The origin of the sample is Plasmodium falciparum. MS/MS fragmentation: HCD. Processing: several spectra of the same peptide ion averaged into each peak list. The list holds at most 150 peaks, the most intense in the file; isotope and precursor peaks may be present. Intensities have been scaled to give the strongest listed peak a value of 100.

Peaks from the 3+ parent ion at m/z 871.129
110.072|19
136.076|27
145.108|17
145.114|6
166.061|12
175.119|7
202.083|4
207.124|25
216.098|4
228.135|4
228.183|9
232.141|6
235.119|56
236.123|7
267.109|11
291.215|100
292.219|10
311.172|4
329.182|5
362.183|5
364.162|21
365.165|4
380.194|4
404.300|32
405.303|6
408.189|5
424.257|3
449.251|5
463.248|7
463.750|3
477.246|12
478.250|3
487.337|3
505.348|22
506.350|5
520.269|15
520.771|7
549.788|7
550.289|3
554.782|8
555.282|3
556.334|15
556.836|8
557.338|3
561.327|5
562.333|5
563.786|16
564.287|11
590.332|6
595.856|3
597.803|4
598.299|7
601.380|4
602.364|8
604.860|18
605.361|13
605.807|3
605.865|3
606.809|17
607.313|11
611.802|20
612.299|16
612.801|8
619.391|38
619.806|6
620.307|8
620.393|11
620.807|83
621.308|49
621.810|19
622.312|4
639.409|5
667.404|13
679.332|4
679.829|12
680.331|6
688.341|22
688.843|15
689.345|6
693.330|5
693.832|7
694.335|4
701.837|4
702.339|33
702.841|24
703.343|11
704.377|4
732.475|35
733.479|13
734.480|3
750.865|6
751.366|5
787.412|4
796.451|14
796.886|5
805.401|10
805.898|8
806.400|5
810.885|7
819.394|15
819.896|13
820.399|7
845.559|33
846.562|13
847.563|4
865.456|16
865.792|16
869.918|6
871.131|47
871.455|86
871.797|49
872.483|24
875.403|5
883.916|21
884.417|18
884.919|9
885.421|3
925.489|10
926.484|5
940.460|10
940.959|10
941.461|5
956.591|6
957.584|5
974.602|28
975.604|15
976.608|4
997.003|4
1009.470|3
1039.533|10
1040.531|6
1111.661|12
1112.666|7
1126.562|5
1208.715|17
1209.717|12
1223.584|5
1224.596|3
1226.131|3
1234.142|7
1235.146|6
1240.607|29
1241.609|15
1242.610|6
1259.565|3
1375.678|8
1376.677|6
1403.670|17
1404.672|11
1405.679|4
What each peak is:
291.22 → y1
871.46 → precursor(3+) isotope
620.81 → b8(2+)
235.12 → internal-PH
621.31 → b8(2+) isotope
871.80 → precursor(3+) 2nd isotope
871.13 → precursor(3+)
619.39 → y4
732.48 → y5
845.56 → y6
702.34 → b9(2+)
404.30 → y2
1240.61 → b8
974.60 → y7
136.08 → imm. Y
207.12 → internal-PH-CO
702.84 → b9(2+) isotope
505.35 → y3
364.16 → internal-PHE
883.92 → b12(2+)
611.80 → b8-H2O(2+)
621.81 → b8(2+) 2nd isotope
110.07 → imm. H
604.86 → y9(2+)
884.42 → b12(2+) isotope
145.11 → tag ion
1403.67 → b9
1208.72 → y9
563.79 → b7(2+)
612.30 → b8-H2O(2+) isotope
865.79 → precursor-NH3(3+) isotope
865.46 → precursor-NH3(3+)
520.27 → b6(2+)
1241.61 → b8 isotope
975.60 → y7 isotope
556.33 → y8(2+)
819.39 → b11(2+)
796.45 → b4
819.90 → b11(2+) isotope
846.56 → y6 isotope
667.40 → b3
733.48 → y5 isotope
605.36 → y9(2+) isotope
1111.66 → y8
1209.72 → y9 isotope
477.25 → internal-PHEL
703.34 → b9(2+) 2nd isotope
1404.67 → b9 isotope
620.39 → y4 isotope
267.11 → internal-HE
564.29 → b7(2+) isotope
1039.53 → b6
292.22 → y1 isotope
940.46 → b13(2+)
940.96 → b13(2+) isotope
925.49 → b5
884.92 → b12(2+) 2nd isotope
1375.68 → a9
602.36 → y4-NH3
612.80 → b8-H2O(2+) 2nd isotope
556.84 → y8(2+) isotope
554.78 → b7-H2O(2+)
236.12 → internal-PH isotope
820.40 → b11(2+) 2nd isotope
1112.67 → y8 isotope
810.89 → b11-NH3(2+)
520.77 → b6(2+) isotope
463.25 → b5(2+)
693.83 → b9-NH3(2+)
1242.61 → b8 2nd isotope
232.14 → b1
750.87 → b10(2+)
1376.68 → a9 isotope
956.59 → y7-H2O
590.33 → internal-PHELL
1040.53 → b6 isotope
405.30 → y2 isotope
362.18 → internal-HEL-H2O
941.46 → b13(2+) 2nd isotope
926.48 → b5 isotope
1223.58 → b8-NH3
329.18 → internal-LNT
875.40 → b12-NH3(2+)
1126.56 → b7
693.33 → b9-H2O(2+)
639.41 → a3
506.35 → y3 isotope
957.58 → y7-H2O isotope
751.37 → b10(2+) isotope
365.17 → internal-PHE isotope
380.19 → internal-HEL
622.31 → b8(2+) 3rd isotope
216.10 → internal-NT
976.61 → y7 2nd isotope
1405.68 → b9 2nd isotope
311.17 → internal-LNT-H2O
601.38 → y4-H2O
847.56 → y6 2nd isotope
997.00 → b14(2+)
228.14 → internal-LN
202.08 → internal-NS
704.38 → internal-PHELLN
694.34 → b9-NH3(2+) isotope
557.34 → y8(2+) 2nd isotope
605.87 → y9(2+) 2nd isotope
595.86 → y9-H2O(2+)
487.34 → y3-H2O
885.42 → b12(2+) 3rd isotope
734.48 → y5 2nd isotope
463.75 → b5(2+) isotope
1224.60 → b8-NH3 isotope
478.25 → internal-PHEL isotope
555.28 → b7-H2O(2+) isotope
Sequence: (itraq4)-SYK(itraq4)EENSNYPHELLNTIK(itraq4) 99%
Protein: Hsp70-Hsp90 organising protein (HOP, Q8ILC1)
Residues: 145-162
Organism: Plasmodium falciparum